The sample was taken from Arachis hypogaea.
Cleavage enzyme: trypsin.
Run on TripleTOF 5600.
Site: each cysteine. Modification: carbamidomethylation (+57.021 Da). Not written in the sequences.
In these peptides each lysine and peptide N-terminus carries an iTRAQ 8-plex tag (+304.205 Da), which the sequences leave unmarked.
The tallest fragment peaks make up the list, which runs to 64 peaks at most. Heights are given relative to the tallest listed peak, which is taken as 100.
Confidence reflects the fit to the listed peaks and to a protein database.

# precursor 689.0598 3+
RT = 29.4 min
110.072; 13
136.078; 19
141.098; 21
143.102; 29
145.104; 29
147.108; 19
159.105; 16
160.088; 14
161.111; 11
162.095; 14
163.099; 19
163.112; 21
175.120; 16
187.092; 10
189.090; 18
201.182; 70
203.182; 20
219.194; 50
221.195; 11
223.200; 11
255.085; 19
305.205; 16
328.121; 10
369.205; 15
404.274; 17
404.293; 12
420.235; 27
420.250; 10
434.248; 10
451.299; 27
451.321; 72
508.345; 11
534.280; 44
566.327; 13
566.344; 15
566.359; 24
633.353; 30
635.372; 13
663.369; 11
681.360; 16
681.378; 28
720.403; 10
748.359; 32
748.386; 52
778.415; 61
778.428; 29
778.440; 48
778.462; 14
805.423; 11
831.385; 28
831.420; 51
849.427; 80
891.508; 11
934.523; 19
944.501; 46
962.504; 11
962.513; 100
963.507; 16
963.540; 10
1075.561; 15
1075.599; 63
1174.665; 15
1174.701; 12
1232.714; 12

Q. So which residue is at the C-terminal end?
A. Lysine (K)

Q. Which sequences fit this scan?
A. DNVDTLIVIPN[Deamidated]DK
Match confidence: 0.99

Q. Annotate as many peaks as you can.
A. b6 at 962.513; b5 at 849.427; y1 at 451.321; b7 at 1075.599; b4 at 748.386; b5-18 at 831.420; b6-18 at 944.501; b2 at 534.280; b3 at 633.353; y4 at 778.428; y3 at 681.378; b1 at 420.235; a6 at 934.523; b8 at 1174.665; y2 at 566.344; y3-18 at 663.369; y5 at 891.508

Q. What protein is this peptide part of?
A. Uncharacterized protein (Ahy_A02g005616, A0A445E7R6), residues 273 to 285 (shared; other genes: 3).

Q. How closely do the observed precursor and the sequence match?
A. The m/z calculates to 689.0594, so the error is +0.6 ppm.

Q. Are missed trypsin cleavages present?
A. None.